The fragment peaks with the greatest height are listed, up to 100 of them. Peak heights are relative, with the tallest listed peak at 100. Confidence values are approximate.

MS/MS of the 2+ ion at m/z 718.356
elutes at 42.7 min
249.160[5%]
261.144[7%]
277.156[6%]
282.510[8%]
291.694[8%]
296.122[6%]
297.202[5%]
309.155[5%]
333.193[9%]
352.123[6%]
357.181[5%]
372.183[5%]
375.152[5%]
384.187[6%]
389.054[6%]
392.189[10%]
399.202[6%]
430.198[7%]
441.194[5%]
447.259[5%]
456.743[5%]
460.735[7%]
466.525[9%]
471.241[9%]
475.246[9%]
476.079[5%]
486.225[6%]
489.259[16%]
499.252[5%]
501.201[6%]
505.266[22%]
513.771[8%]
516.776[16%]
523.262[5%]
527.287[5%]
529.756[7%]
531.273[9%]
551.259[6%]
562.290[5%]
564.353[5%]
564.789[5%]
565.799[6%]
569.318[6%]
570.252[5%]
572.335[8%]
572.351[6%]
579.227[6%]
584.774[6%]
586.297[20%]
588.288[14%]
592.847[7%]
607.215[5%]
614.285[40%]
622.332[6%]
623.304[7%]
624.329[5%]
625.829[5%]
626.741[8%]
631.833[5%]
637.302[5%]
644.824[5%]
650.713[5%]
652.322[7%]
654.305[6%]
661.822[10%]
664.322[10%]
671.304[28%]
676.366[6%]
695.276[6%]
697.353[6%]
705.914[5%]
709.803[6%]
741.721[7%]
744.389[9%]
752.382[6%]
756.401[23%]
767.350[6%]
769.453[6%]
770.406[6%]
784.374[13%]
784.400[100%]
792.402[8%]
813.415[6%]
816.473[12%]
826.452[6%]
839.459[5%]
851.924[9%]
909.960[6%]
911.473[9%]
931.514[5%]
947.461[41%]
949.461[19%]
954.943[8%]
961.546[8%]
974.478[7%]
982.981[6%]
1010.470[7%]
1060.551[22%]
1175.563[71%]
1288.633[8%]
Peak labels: 261.144 (y2 +LE) | 489.259 (y4 +LD) | 652.322 (y5 +Y) | 501.201 (b4) | 614.285 (b5 +I) | 671.304 (b6 +G) | 784.400 (b7 +L) | 947.461 (b8 +Y) | 1060.551 (b9 +L) | 1175.563 (b10 +D) | 588.288 (b10(2+)) | 1288.633 (b11 +L) | 644.824 (b11(2+)) | 471.241 (y4-H2O) | 384.187 (b7-NH3(2+)) | 756.401 (a7) | 447.259 (int(IGLY)) | 505.266 (int(LYLD))
Best hit: DRDNIGLYLDLE (prob. 0.99)
Mods: none; Calculated monoisotopic mass: 1434.6991 Da; Matched intensity: 43%; Bonds covered: 8 of 11; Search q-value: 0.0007; Peptide ends: one end was not made by the enzyme; Residues whose order the peaks leave open: D1-N4

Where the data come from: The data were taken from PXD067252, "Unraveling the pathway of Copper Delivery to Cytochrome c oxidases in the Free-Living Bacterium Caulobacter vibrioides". Sample source (organism): Caulobacter vibrioides NA1000. The study examines how Caulobacter vibrioides delivers copper to its aa3-type and cbb3-type cytochrome c oxidases, including the roles of the FixI ATPase, the PccA chaperone, CtaG and the outer membrane receptor TccA. Label-free proteomics compared whole-cell proteomes of wild type and Cu-trafficking or oxidase mutants, and of cells grown aerobically or microaerobically in PYE medium. Recorded for this sample: strain: NA1000; material: whole cells. Proteolysis was carried out with trypsin. Acquisition was done on timsTOF Pro.